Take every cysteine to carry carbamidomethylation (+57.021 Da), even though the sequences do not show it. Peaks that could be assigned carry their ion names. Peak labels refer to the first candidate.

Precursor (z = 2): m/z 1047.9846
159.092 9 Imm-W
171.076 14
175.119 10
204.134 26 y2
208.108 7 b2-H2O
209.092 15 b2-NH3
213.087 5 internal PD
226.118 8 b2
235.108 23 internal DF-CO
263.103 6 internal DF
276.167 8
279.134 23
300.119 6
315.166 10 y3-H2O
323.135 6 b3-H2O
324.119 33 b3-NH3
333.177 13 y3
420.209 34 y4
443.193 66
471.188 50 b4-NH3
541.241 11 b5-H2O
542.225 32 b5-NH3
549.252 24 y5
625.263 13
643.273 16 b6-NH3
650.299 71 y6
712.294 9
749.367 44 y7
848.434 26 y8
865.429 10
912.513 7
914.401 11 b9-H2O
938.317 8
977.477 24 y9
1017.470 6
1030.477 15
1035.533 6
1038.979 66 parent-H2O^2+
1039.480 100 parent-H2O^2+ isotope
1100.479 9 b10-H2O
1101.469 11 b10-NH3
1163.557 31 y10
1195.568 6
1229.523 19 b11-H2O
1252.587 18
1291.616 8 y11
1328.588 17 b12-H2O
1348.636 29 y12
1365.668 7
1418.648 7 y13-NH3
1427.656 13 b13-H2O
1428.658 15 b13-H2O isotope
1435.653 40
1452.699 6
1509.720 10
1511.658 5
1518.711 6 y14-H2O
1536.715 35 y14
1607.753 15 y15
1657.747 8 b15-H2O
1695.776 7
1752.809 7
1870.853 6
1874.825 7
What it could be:
1. QPDFATSGQWEVVTESEGK, 0.99
Molecular formula: C91H135N23O34; Error: +0.2 ppm; Matched intensity: 74%; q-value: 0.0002; Protein match: Flavin-containing monooxygenase 5 (FMO5, P49326); Location: 117-135; Taxon: Homo sapiens

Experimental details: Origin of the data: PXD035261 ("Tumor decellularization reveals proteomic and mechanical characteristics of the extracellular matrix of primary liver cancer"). Sample: Homo sapiens. Digestion protease: trypsin. Which instrument and fragmentation? Orbitrap Fusion Lumos and HCD.